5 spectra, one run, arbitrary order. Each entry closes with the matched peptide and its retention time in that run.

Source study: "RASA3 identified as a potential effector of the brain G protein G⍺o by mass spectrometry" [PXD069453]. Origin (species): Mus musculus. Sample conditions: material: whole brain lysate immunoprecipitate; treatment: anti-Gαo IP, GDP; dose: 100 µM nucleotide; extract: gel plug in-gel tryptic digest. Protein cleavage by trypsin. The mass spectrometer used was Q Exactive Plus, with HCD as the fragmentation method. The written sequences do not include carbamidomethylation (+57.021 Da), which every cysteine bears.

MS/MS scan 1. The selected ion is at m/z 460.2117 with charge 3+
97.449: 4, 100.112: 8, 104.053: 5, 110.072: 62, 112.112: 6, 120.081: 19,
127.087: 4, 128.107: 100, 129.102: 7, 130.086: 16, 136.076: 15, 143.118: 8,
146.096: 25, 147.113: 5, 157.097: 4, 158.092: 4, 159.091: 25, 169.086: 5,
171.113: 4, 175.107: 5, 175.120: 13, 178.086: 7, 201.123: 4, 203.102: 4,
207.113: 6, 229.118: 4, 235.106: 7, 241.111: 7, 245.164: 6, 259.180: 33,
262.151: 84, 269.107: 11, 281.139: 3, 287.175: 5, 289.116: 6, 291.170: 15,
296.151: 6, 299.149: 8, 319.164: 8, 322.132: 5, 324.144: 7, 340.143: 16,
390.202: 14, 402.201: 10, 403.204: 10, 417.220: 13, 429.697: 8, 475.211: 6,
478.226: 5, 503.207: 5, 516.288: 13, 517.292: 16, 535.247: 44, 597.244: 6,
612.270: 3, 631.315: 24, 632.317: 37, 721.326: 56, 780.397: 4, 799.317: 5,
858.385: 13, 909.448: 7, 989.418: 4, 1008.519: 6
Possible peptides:
1. [Acetyl]-IYAMHWGTDSR: 0.90
Ion assignments: 104.053 is immonium M; 110.072 is immonium H; 128.107 is a1; 136.076 is immonium Y; 158.092 is y1-NH3; 159.091 is immonium W; 175.120 is y1; 207.113 is internal YA-CO; 235.106 is internal YA; 241.111 is internal MH-CO; 262.151 is y2; 269.107 is internal MH; 291.170 is a2; 296.151 is internal HW-CO; 319.164 is b2; 324.144 is internal HW; 340.143 is internal AMH; 390.202 is b3; 429.697 is y7^2+; 478.226 is y4; 503.207 is internal YAMH; 535.247 is y5; 612.270 is y10^2+; 721.326 is y6; 858.385 is y7; 989.418 is y8
RT (min): 108.5

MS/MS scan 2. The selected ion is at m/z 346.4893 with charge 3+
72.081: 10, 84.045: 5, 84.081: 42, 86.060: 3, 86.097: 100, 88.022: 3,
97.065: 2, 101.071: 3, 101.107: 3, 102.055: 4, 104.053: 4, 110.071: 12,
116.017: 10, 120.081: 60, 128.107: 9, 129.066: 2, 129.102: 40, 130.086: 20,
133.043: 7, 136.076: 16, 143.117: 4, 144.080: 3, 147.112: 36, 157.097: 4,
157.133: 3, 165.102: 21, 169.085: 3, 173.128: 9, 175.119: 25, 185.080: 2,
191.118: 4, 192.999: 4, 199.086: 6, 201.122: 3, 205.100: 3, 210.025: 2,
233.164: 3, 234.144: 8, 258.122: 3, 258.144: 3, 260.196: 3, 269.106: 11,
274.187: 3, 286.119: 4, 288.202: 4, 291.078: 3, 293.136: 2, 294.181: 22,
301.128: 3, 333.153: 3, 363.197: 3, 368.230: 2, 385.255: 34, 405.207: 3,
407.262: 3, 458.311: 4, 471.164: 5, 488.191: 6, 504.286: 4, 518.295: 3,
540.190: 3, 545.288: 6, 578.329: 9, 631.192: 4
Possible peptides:
1. MHSDCIFK: 0.98
Ion assignments: 84.081 is immonium K-NH3; 86.097 is immonium L/I; 101.107 is immonium K; 104.053 is immonium M; 110.071 is immonium H; 120.081 is immonium F; 129.102 is y1-H2O; 130.086 is y1-NH3; 133.043 is immonium C(cam); 147.112 is y1; 269.106 is b2; 294.181 is y2; 333.153 is y5-NH3^2+; 407.262 is y3; 471.164 is b4; 631.192 is b5
RT (min): 54.4

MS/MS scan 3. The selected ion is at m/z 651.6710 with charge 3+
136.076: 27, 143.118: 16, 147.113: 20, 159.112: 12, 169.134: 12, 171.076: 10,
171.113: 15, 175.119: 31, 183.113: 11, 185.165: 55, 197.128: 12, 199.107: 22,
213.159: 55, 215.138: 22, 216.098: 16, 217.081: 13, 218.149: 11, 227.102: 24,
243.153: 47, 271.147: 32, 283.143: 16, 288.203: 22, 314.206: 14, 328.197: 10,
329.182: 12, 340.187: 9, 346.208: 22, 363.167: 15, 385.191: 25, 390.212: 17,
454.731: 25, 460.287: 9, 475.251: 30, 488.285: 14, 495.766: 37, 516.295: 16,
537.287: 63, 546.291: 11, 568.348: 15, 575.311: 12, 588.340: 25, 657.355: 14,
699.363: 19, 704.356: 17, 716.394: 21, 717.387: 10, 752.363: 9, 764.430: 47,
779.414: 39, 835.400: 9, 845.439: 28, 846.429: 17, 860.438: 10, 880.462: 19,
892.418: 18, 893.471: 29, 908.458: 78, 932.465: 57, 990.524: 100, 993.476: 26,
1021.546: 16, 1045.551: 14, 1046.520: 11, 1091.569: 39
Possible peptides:
1. RHATALEELSEQLEQAK: 0.99
Ion assignments: 147.113 is y1; 218.149 is y2; 328.197 is y3-H2O; 329.182 is y3-NH3; 346.208 is y3; 390.212 is b7^2+; 454.731 is b8^2+; 475.251 is y4; 537.287 is b5; 588.340 is y5; 699.363 is y6-NH3; 716.394 is y6; 779.414 is b7; 845.439 is y7; 880.462 is a8; 908.458 is b8; 932.465 is y8; 1021.546 is b9; 1045.551 is y9
RT (min): 121.0

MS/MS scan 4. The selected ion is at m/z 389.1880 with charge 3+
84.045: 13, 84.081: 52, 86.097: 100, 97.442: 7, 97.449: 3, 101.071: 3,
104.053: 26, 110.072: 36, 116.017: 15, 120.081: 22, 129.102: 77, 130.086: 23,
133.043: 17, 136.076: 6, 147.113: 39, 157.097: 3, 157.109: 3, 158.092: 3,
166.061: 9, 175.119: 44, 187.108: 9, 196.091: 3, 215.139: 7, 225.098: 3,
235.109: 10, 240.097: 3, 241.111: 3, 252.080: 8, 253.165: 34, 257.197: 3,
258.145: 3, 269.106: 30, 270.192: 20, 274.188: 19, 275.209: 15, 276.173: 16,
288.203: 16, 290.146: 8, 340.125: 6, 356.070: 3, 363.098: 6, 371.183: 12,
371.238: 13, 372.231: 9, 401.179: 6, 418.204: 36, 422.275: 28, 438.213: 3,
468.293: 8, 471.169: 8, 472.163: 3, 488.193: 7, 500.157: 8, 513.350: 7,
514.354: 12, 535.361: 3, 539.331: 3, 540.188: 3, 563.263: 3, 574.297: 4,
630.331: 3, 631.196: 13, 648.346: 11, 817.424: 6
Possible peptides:
1. MHSDCIFKK: 0.99
Ion assignments: 84.081 is immonium K-NH3; 86.097 is immonium L/I; 104.053 is immonium M; 110.072 is immonium H; 120.081 is immonium F; 129.102 is y1-H2O; 130.086 is y1-NH3; 133.043 is immonium C(cam); 147.113 is y1; 241.111 is a2; 257.197 is y2-H2O; 269.106 is b2; 275.209 is y2; 340.125 is internal HSD; 363.098 is internal SDC; 422.275 is y3; 471.169 is b4; 500.157 is internal HSDC; 535.361 is y4; 631.196 is b5
RT (min): 42.5

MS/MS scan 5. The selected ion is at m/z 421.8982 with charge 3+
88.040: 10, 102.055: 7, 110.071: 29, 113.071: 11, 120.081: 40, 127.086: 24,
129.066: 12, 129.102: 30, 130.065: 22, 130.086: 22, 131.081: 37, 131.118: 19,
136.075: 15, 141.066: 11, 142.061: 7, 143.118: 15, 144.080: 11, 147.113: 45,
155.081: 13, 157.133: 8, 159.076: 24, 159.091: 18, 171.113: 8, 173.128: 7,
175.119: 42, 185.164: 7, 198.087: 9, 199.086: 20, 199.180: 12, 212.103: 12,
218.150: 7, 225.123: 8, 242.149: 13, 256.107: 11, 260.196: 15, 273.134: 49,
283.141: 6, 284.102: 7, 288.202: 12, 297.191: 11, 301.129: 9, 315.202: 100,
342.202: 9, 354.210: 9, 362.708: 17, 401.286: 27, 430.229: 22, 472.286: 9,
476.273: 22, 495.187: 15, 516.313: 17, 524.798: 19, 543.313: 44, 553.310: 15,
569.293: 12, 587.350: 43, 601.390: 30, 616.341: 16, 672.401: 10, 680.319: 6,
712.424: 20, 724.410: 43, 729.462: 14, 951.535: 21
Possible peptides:
1. ASGPGGLHADLLR: 0.99
Ion assignments: 88.040 is immonium D; 110.071 is immonium H; 131.081 is a2; 141.066 is b2-H2O; 159.076 is b2; 175.119 is y1; 198.087 is b3-H2O; 212.103 is internal GPG; 288.202 is y2; 342.202 is internal DLL; 362.708 is y6^2+; 401.286 is y3; 476.273 is y9^2+; 516.313 is y4; 524.798 is y10^2+; 553.310 is y11^2+; 587.350 is y5; 724.410 is y6; 951.535 is y9
RT (min): 79.7